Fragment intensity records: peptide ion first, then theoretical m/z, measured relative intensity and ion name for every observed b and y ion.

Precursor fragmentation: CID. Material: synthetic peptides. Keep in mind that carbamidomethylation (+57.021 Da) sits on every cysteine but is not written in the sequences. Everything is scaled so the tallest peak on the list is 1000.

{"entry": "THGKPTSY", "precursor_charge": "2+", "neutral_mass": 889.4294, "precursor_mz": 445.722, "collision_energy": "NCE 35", "peaks": [[182.081, 60, "y1"], [239.114, 570, "b2"], [269.113, 50, "y2"], [296.135, 30, "b3"], [355.185, 80, "b7^2+"], [370.161, 30, "y3"], [395.198, 430, "y7^2+"], [424.230, 180, "b4"], [467.214, 120, "y4"], [595.309, 50, "y5"], [622.331, 40, "b6"], [652.330, 1000, "y6"], [709.363, 20, "b7"]]}

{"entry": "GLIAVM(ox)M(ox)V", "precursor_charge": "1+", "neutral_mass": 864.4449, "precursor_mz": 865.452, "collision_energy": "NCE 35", "peaks": [[265.122, 50, "y2"], [355.234, 20, "b4"], [412.157, 820, "y3"], [454.302, 70, "b5"], [511.225, 400, "y4"], [582.263, 620, "y5"], [601.338, 520, "b6"], [695.347, 470, "y6"], [748.373, 1000, "b7"], [808.431, 50, "y7"]]}

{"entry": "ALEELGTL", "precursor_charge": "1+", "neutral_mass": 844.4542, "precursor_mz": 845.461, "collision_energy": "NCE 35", "peaks": [[314.171, 30, "b3"], [403.255, 50, "y4"], [443.214, 110, "b4"], [532.298, 80, "y5"], [556.298, 420, "b5"], [613.319, 300, "b6"], [661.340, 70, "y6"], [714.367, 1000, "b7"]]}

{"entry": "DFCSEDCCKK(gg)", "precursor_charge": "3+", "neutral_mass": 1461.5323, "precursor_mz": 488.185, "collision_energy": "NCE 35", "peaks": [[263.103, 80, "b2"], [355.160, 30, "y4^2+"], [412.673, 40, "y5^2+"], [423.133, 50, "b3"], [477.194, 20, "y6^2+"], [520.710, 350, "y7^2+"], [549.281, 10, "y3"], [600.726, 1000, "y8^2+"], [674.260, 40, "y9^2+"], [824.339, 10, "y5"]]}

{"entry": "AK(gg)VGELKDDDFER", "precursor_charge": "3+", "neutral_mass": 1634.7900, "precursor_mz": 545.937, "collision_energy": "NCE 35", "peaks": [[175.119, 20, "y1"], [300.161, 10, "b5^2+"], [304.162, 10, "y2"], [314.182, 120, "b2"], [356.703, 40, "b6^2+"], [413.251, 120, "b3"], [420.751, 10, "b7^2+"], [451.230, 130, "y3"], [462.707, 70, "y7^2+"], [478.264, 40, "b8^2+"], [519.249, 660, "y8^2+"], [535.777, 40, "b9^2+"], [566.257, 70, "y4"], [583.770, 30, "y9^2+"], [593.291, 50, "b10^2+"], [599.315, 160, "b5"], [612.281, 440, "y10^2+"], [661.815, 1000, "y11^2+"], [681.284, 70, "y5"], [712.399, 80, "b6"], [731.346, 30, "b12^2+"], [782.884, 40, "y12^2+"], [796.311, 210, "y6"], [924.406, 20, "y7"]]}

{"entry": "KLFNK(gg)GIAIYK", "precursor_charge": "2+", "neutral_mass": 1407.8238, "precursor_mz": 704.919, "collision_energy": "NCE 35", "peaks": [[242.186, 50, "b2"], [310.176, 580, "y2"], [373.221, 40, "b5^2+"], [389.255, 50, "b3"], [401.732, 20, "b6^2+"], [423.260, 210, "y3"], [453.774, 10, "y7^2+"], [458.274, 60, "b7^2+"], [494.297, 380, "y4"], [503.298, 50, "b4"], [510.795, 70, "y8^2+"], [550.335, 80, "b9^2+"], [584.330, 190, "y9^2+"], [607.381, 50, "y5"], [631.866, 200, "b10^2+"], [640.872, 500, "y10^2+"], [664.403, 370, "y6"], [745.436, 150, "b5"], [802.457, 40, "b6"], [906.541, 160, "y7"], [915.541, 290, "b7"], [986.578, 290, "b8"], [1020.584, 220, "y8"], [1099.662, 1000, "b9"], [1167.652, 470, "y9"], [1262.726, 280, "b10"], [1280.736, 260, "y10"]]}

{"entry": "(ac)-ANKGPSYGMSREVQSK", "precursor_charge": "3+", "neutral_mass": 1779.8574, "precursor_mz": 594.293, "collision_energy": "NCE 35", "peaks": [[234.145, 20, "y2"], [356.193, 10, "b3"], [413.214, 20, "b4"], [461.272, 10, "y4"], [511.258, 10, "y9^2+"], [636.306, 20, "y11^2+"], [660.804, 20, "b12^2+"], [684.832, 170, "y12^2+"], [710.338, 10, "b13^2+"], [713.343, 1000, "y13^2+"], [774.367, 30, "b14^2+"], [777.391, 90, "y14^2+"], [817.384, 20, "b8"], [834.412, 20, "y15^2+"], [1021.510, 10, "y9"]]}

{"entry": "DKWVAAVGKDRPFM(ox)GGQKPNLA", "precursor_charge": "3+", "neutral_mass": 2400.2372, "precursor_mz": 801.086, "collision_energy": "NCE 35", "peaks": [[244.129, 31, "b2"], [414.235, 163, "y4"], [430.208, 143, "b3"], [529.277, 163, "b4"], [539.771, 20, "y10^2+"], [542.330, 61, "y5"], [588.298, 20, "y11^2+"], [600.314, 102, "b5"], [613.836, 61, "b11^2+"], [662.362, 20, "b12^2+"], [666.348, 184, "y12^2+"], [670.388, 31, "y6"], [671.351, 153, "b6"], [723.862, 92, "y13^2+"], [727.410, 92, "y7"], [735.896, 41, "b13^2+"], [770.420, 235, "b7"], [784.431, 235, "y8"], [787.909, 92, "y14^2+"], [809.414, 31, "b14^2+"], [816.420, 398, "y15^2+"], [827.441, 82, "b8"], [837.925, 10, "b15^2+"], [866.435, 357, "b16^2+"], [901.473, 541, "y17^2+"], [930.465, 92, "b17^2+"], [931.467, 41, "y9"], [936.991, 1000, "y18^2+"], [955.536, 153, "b9"], [986.525, 755, "y19^2+"], [994.512, 469, "b18^2+"], [1043.039, 31, "b19^2+"], [1070.563, 133, "b10"], [1078.535, 31, "y10"], [1079.565, 541, "y20^2+"], [1100.060, 31, "b20^2+"], [1156.602, 20, "b21^2+"], [1175.588, 31, "y11"], [1226.664, 20, "b11"], [1331.689, 31, "y12"]]}

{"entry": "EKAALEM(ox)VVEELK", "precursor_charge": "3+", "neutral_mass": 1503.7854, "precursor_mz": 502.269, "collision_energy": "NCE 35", "peaks": [[147.113, 50, "y1"], [259.645, 50, "y4^2+"], [260.197, 150, "y2"], [309.179, 280, "y5^2+"], [321.676, 20, "b6^2+"], [358.713, 120, "y6^2+"], [389.239, 130, "y3"], [395.194, 80, "b7^2+"], [400.219, 20, "b4"], [432.231, 670, "y7^2+"], [444.728, 150, "b8^2+"], [494.263, 120, "b9^2+"], [496.752, 140, "y8^2+"], [513.303, 20, "b5"], [518.282, 710, "y4"], [553.294, 120, "y9^2+"], [558.784, 20, "b10^2+"], [588.813, 20, "y10^2+"], [617.350, 1000, "y5"], [623.305, 100, "b11^2+"], [624.331, 420, "y11^2+"], [642.346, 80, "b6"], [679.847, 80, "b12^2+"], [688.379, 30, "y12^2+"], [716.419, 570, "y6"], [789.381, 50, "b7"], [863.454, 100, "y7"], [888.450, 40, "b8"]]}

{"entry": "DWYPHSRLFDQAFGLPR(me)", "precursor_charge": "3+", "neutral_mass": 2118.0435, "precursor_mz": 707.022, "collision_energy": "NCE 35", "peaks": [[286.187, 20, "y2"], [302.114, 140, "b2"], [399.271, 10, "y3"], [456.293, 120, "y4"], [465.177, 30, "b3"], [471.714, 10, "b7^2+"], [528.257, 30, "b8^2+"], [562.230, 10, "b4"], [601.791, 40, "b9^2+"], [603.361, 190, "y5"], [659.304, 120, "b10^2+"], [667.372, 10, "y11^2+"], [674.398, 90, "y6"], [699.289, 20, "b5"], [710.888, 10, "y12^2+"], [723.333, 90, "b11^2+"], [758.852, 140, "b12^2+"], [779.418, 60, "y13^2+"], [786.321, 10, "b6"], [802.457, 90, "y7"], [827.944, 1000, "y14^2+"], [832.386, 110, "b13^2+"], [860.897, 20, "b14^2+"], [909.476, 160, "y15^2+"], [917.484, 90, "y8"], [1064.552, 10, "y9"], [1317.601, 10, "b10"]]}

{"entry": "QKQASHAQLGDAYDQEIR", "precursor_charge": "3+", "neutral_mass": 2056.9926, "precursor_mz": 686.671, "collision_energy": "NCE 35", "peaks": [[209.126, 10, "y3^2+"], [228.632, 20, "b4^2+"], [257.161, 20, "b2"], [272.148, 20, "b5^2+"], [288.203, 440, "y2"], [330.669, 10, "y5^2+"], [340.677, 20, "b6^2+"], [376.196, 90, "b7^2+"], [385.219, 30, "b3"], [412.201, 80, "y6^2+"], [417.246, 160, "y3"], [440.225, 30, "b8^2+"], [447.719, 30, "y7^2+"], [456.257, 40, "b4"], [496.767, 120, "b9^2+"], [505.233, 40, "y8^2+"], [525.278, 90, "b10^2+"], [533.744, 70, "y9^2+"], [543.289, 70, "b5"], [545.304, 550, "y4"], [582.791, 90, "b11^2+"], [590.286, 230, "y10^2+"], [618.310, 190, "b12^2+"], [654.315, 260, "y11^2+"], [660.331, 770, "y5"], [680.347, 270, "b6"], [699.842, 100, "b13^2+"], [751.385, 30, "b7"], [757.355, 140, "b14^2+"], [758.363, 190, "y13^2+"], [801.879, 260, "y14^2+"], [821.384, 40, "b15^2+"], [823.394, 1000, "y6"], [837.398, 320, "y15^2+"], [879.443, 100, "b8"], [885.906, 180, "b16^2+"], [894.432, 790, "y7"], [901.427, 620, "y16^2+"], [942.448, 90, "b17^2+"], [965.474, 20, "y17^2+"], [992.527, 20, "b9"], [1009.458, 380, "y8"], [1049.549, 20, "b10"], [1066.480, 920, "y9"], [1179.564, 290, "y10"], [1307.623, 60, "y11"], [1378.660, 20, "y12"]]}